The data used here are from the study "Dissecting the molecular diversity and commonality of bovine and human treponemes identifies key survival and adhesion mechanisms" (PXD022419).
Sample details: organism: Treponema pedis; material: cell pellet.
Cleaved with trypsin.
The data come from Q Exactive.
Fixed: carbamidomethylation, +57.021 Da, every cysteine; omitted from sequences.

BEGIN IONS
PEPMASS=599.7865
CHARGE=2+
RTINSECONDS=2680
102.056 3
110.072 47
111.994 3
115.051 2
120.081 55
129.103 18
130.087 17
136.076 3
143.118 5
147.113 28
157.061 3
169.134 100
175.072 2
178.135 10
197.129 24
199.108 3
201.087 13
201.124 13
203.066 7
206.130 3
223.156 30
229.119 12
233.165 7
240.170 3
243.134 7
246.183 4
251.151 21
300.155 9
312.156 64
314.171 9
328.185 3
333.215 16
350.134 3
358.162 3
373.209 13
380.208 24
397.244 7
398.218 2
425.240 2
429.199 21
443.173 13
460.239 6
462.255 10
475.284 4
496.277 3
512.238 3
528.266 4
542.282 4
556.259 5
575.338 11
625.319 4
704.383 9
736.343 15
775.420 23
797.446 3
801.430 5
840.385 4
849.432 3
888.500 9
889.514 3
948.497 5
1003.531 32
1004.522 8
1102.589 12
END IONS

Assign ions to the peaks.
y(1) (147.113), y(3) (373.209), y(4) (460.239), y(6) (736.343), y(7) (849.432), y(9)^2 (556.259), b(2) (203.066), b(3) (350.134), y(1)-H2O (129.103), y(1)-NH3 (130.087), a(2) (175.072), immonium E (102.056), immonium F (120.081)

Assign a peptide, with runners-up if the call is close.
1. SDFIFESPEK | confident
Probably mixed in: HLFPTEDLVK (2+, m/z 599.83): y(2) (246.183), b(2) (251.151), b(3) (398.218), y(6) (704.383), y(7) (801.430), b(7) (840.385), y(8) (948.497)